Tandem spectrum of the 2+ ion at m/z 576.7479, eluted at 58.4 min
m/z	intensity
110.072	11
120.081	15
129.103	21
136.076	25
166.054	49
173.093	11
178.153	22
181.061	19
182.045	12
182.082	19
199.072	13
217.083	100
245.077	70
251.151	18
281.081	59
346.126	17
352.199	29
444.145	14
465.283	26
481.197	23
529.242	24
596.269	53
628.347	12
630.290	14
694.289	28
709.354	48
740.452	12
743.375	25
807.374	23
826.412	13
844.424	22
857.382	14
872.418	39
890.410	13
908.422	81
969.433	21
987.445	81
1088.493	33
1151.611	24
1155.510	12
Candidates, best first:
* DETIHIYDM[+15.9949]	0.99
Modified residues: oxidation on M9 | Monoisotopic mass: 1151.4805 Da | Mass error: +0.7 ppm | Share of listed intensity explained: 76% | Stretches of unproven order: D1-E2
Assignments:
217.083: a2
987.445: b8
908.422: y7
245.077: b2
281.081: y2
596.269: b5
166.054: y1
709.354: b6
872.418: b7
352.199: internal TIH
694.289: y5
465.283: internal TIHI
743.375: y6-CH4SO
136.076: imm Y
529.242: internal HIYD
807.374: y6
844.424: a7
969.433: b8-H2O
251.151: internal IH
346.126: b3
444.145: y3
630.290: y5-CH4SO
890.410: y7-H2O
110.072: imm H

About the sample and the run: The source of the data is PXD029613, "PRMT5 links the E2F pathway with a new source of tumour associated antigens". The biological source of the sample is Homo sapiens. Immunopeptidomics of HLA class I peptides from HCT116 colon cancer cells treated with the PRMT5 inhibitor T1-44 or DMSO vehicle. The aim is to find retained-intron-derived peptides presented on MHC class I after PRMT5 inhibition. Recorded for this sample: strain: HCT116; material: colon cancer cells. The workflow contained no protease digestion step. Instrument for these spectra: Orbitrap Fusion Lumos.